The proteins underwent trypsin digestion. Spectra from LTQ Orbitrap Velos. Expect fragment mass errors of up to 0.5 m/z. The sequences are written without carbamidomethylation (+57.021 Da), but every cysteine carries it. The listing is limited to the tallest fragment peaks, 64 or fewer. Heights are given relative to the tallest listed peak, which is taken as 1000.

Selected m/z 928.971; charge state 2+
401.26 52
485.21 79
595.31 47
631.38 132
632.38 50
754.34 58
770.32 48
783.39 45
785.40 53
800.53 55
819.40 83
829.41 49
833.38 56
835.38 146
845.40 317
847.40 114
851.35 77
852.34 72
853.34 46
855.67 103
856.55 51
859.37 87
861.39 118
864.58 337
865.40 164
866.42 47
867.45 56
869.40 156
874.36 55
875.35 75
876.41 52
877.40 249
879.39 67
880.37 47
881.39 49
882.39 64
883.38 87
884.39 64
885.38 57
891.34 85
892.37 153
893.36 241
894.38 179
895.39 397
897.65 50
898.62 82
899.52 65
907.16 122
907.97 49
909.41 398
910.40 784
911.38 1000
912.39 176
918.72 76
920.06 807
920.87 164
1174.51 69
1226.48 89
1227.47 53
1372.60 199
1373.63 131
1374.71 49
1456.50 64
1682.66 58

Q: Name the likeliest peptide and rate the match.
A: EQARPTAQQSETELLR
Match probability: 99%

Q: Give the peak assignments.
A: y3 at 401.26, b4 at 485.21, y5 at 631.38, y5 13C at 632.38, b7 at 754.34, y14++ at 800.53, y7-H2O at 829.41, y7 at 847.40, y15-H2O++ at 855.67, y15++ at 864.58, b8 at 882.39, parent-H2O++ at 920.06, y10 at 1174.51, b11 at 1226.48, b11 13C at 1227.47, y12 at 1372.60, y12 13C at 1373.63, b13 at 1456.50, b15 at 1682.66

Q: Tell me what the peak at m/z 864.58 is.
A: At m/z 864.58: y15++, corresponding to the last 15 residues (QARPTAQQSETELLR), charge 2+.

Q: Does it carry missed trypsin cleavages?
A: No, none.

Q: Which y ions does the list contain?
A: y3, y5, y7, y10, y12, y14 and y15.